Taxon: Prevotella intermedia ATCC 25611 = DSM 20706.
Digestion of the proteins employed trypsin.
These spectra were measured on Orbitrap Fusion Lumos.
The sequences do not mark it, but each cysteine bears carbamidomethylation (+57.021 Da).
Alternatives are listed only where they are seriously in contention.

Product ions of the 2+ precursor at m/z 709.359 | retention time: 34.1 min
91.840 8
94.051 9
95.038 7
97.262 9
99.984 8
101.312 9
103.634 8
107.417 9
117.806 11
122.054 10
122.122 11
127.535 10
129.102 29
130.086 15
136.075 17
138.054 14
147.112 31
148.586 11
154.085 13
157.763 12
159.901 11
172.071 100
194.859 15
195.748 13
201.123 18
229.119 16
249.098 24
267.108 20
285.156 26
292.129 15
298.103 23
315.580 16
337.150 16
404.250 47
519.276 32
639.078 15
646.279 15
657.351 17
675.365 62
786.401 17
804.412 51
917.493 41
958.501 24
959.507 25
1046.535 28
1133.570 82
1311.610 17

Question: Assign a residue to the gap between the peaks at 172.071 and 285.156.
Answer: They sit 113.085 apart, and that matches leucine or isoleucine (L/I) (residue mass 113.084).

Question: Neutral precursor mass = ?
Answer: That works out to 1416.703 Da: (m/z − 1.00728) × 2.

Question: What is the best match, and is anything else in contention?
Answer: GNLSEIEGVDGTVK
Confidence in the match: almost certain

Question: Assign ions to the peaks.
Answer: 129.10 y1-H2O, 130.09 y1-NH3, 147.11 y1, 172.07 b2, 201.12 int LS, 285.16 b3, 404.25 y4, 519.28 y5, 657.35 y7-H2O, 675.37 y7, 786.40 y8-H2O, 804.41 y8, 917.49 y9, 1046.54 y10, 1133.57 y11